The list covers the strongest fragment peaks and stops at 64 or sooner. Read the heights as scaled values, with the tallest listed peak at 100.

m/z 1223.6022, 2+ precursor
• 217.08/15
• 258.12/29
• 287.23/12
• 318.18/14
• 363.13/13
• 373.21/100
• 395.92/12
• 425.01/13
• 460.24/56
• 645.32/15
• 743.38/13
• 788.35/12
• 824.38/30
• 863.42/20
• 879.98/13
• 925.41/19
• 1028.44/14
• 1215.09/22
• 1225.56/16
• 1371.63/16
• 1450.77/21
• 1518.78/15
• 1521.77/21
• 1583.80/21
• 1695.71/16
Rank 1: AWISNSEHADIFLVFANASPEK
Assignment confidence: 0.90
Monoisotopic mass: 2445.1965 Da
Mass error: -2.7 ppm
Bonds covered: 9 of 21
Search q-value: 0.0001
Observed mass: 2445.190 Da
What each peak is: 217.08 -> int. SE | 258.12 -> b(2) | 318.18 -> int. VFA | 373.21 -> y(3) | 460.24 -> y(4) | 645.32 -> y(6) | 788.35 -> b(7) | 863.42 -> y(8) | 925.41 -> b(8) | 1215.09 -> parent-17^2 | 1371.63 -> b(12) | 1450.77 -> y(13) | 1521.77 -> y(14) | 1583.80 -> b(14)

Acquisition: Sample source (organism): Trichoplax sp. H2. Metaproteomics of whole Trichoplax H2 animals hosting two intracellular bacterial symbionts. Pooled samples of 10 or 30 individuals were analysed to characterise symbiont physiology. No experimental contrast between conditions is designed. Proteolysis was carried out with trypsin. Mass spectrometer: Q Exactive. Fragmentation method: HCD.